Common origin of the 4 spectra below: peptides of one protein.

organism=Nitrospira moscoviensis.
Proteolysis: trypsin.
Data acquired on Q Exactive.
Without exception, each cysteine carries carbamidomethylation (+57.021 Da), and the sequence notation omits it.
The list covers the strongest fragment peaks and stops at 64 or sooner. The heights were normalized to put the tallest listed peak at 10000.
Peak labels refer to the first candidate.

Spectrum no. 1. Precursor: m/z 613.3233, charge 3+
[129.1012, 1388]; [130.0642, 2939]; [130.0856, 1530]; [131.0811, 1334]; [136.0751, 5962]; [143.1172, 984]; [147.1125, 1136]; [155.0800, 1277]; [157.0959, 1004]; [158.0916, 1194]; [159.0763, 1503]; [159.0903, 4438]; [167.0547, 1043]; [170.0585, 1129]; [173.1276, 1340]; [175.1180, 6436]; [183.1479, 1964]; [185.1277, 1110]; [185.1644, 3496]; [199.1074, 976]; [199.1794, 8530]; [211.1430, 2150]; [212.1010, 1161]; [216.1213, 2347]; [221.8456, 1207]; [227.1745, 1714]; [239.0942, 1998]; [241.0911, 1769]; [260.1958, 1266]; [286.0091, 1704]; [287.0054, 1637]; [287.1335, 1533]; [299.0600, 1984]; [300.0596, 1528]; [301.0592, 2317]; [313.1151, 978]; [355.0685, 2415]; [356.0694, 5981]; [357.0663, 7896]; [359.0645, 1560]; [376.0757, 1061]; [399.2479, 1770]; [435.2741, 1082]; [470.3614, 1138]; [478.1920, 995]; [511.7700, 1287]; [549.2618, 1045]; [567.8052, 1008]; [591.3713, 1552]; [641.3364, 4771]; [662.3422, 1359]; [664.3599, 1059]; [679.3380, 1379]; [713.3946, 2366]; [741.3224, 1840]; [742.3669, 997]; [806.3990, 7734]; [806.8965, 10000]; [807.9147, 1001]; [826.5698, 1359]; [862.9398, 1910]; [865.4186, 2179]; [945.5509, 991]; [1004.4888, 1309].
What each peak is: 175.1180 y1 +R | 591.3713 y4 +FLR | 567.8052 y8 2+ | 641.3364 y9 2+ +F | 742.3669 y11 2+ +SD | 806.3990 y13 2+ +GA | 862.9398 y14 2+ +L | 227.1745 b2 +LL | 158.0916 y1-NH3 | 1004.4888 y7-NH3 | 199.1794 a2 | 159.0903 imm(W) | 806.8965 y13 2+ 13C
Peptide call: LLGASDFLWEDFLRR, probability 0.99

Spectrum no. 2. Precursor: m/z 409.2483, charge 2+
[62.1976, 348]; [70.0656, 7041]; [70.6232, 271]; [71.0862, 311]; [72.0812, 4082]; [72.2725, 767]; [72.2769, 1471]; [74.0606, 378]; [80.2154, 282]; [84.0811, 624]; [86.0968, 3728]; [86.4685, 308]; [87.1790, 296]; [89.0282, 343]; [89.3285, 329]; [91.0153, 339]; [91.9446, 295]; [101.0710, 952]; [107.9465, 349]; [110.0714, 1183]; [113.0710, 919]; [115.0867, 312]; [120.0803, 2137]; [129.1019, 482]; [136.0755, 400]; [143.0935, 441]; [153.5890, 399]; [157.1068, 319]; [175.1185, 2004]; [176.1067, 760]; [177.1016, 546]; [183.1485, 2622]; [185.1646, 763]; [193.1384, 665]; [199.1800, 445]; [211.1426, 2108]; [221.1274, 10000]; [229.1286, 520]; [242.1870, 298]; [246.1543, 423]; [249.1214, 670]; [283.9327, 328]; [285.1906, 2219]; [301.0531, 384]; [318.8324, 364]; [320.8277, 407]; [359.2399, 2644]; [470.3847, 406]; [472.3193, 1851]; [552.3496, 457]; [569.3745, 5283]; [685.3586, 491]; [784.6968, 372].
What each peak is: 175.1185 y1 +R | 246.1543 y2 +A | 359.2399 y3 +L | 472.3193 y4 +L | 569.3745 y5 +P | 285.1906 y5 2+ | 249.1214 b2 +TF | 157.1068 y1-H2O | 229.1286 y2-NH3 | 552.3496 y5-NH3 | 74.0606 a1 | 221.1274 a2 | 183.1485 int PL-CO | 211.1426 int PL | 70.0656 imm(P) | 86.0968 imm(L/I) | 120.0803 imm(F)
Peptide call: TFPLLAR, probability 0.99

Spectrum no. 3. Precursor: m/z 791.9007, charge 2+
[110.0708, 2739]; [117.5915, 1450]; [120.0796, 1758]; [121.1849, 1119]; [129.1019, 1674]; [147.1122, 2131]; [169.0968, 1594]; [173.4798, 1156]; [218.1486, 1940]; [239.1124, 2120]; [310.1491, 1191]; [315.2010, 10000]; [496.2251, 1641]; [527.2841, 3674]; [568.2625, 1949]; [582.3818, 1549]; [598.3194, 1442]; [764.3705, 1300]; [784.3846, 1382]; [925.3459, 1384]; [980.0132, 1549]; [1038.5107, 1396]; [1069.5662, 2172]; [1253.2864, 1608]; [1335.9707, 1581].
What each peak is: 147.1122 y1 +K | 218.1486 y2 +A | 315.2010 y3 +P | 527.2841 y5 +PD | 598.3194 y6 +A | 784.3846 y7 +W | 1069.5662 y10 +ALT | 129.1019 y1-H2O | 496.2251 b4-H2O | 1038.5107 b9-H2O | 169.0968 int AP | 239.1124 int TH | 310.1491 int THA | 110.0708 imm(H) | 120.0796 imm(F)
Peptide call: QFTHALTWAPDPAK, probability 0.99

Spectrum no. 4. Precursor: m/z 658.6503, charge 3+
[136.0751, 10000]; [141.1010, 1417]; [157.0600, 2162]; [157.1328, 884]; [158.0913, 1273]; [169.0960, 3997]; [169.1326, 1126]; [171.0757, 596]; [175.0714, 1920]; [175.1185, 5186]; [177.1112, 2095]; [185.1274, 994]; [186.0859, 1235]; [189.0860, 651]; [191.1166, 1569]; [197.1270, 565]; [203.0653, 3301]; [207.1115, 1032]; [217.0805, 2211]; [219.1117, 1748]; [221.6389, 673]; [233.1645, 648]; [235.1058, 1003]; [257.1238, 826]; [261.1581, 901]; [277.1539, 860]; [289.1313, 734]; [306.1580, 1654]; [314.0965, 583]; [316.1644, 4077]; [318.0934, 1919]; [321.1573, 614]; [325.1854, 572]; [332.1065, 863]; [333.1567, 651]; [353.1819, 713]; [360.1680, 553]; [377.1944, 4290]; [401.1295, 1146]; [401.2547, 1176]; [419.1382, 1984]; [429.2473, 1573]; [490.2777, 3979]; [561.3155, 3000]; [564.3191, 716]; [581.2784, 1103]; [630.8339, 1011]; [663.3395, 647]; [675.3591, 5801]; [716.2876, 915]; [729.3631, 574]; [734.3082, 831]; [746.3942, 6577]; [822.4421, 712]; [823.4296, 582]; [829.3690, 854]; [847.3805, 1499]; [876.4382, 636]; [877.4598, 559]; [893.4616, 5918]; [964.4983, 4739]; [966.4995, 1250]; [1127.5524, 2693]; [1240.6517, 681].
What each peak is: 175.1185 y1 +R | 306.1580 y2 +M | 377.1944 y3 +A | 490.2777 y4 +L | 561.3155 y5 +A | 675.3591 y6 +N | 746.3942 y7 +A | 893.4616 y8 +F | 964.4983 y9 +A | 1127.5524 y10 +Y | 1240.6517 y11 +L | 203.0653 b2 +SD | 318.0934 b3 +D | 419.1382 b4 +T | 847.3805 b8 | 158.0913 y1-NH3 | 289.1313 y2-NH3 | 360.1680 y3-NH3 | 729.3631 y7-NH3 | 876.4382 y8-NH3 | 401.1295 b4-H2O | 716.2876 b7-H2O | 829.3690 b8-H2O | 175.0714 a2 | 141.1010 int PA-CO | 157.1328 int AL-CO | 169.0960 int PA | 185.1274 int AL | 186.0859 int AN | 189.0860 int DT-CO | 191.1166 int AF-CO | 207.1115 int YA-CO | 217.0805 int DT | 219.1117 int AF | 233.1645 int FL-CO | 235.1058 int YA | 257.1238 int ANA | 261.1581 int FL | 277.1539 int LY | 314.0965 int DDT-H2O | 316.1644 int PAF | 332.1065 int DDT | 333.1567 int FAN | 429.2473 int PAFL | 136.0751 imm(Y)
Peptide call: SDDTPAFLYAFANALAMR, probability 0.99

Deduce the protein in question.
Putative (Glutamate-ammonia-ligase) adenylyltransferase, subunit A (Modular protein) (NITMOv2_1289, A0A0K2GAU2).

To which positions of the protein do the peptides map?
SDDTPAFLYAFANALAMR (221-238), QFTHALTWAPDPAK (286-299), TFPLLAR (332-338), LLGASDFLWEDFLRR (339-353).

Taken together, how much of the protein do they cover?
They account for 54 of the protein's 751 residues (7%).